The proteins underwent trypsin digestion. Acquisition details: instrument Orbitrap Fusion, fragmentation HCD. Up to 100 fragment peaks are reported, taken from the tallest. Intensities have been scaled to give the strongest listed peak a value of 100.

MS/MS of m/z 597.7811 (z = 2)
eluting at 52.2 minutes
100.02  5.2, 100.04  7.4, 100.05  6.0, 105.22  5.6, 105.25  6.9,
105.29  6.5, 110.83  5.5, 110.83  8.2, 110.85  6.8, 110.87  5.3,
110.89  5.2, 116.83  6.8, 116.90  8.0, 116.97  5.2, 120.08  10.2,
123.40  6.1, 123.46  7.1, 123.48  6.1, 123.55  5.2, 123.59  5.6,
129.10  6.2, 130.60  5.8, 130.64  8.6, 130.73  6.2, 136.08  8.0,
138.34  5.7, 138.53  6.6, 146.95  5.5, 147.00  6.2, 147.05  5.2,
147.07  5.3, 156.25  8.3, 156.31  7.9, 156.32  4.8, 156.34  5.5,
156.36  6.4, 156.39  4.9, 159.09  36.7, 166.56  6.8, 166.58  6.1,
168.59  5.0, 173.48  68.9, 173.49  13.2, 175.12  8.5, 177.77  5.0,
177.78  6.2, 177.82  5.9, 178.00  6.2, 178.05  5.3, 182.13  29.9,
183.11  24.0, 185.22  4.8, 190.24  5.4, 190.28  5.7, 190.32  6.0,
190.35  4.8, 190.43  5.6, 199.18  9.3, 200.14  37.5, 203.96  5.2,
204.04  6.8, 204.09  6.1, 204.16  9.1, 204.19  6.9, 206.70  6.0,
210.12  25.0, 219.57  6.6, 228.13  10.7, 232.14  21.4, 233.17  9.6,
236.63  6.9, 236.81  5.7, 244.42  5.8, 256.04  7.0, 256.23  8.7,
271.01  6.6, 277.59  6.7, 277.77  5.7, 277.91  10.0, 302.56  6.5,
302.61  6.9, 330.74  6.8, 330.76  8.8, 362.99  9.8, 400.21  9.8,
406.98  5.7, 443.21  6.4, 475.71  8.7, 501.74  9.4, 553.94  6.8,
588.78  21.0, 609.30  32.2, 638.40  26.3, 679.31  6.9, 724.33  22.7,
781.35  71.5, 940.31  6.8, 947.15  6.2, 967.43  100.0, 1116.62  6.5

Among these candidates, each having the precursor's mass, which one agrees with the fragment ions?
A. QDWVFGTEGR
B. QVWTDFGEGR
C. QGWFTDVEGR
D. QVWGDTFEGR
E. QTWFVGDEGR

Option D, QVWGDTFEGR. A count of matched b and y ions gives 2 for A, 5 for B, 2 for C, 7 for D and 2 for E.

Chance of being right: 0.99
Labelled peaks: 967.43: y8, 781.35: y7, 200.14: a2, 159.09: W immonium, 609.30: y5, 210.12: b2-H2O, 724.33: y6, 232.14: y2, 588.78: precursor-H2O²⁺, 228.13: b2, 120.08: F immonium, 475.71: y8-NH3²⁺, 175.12: y1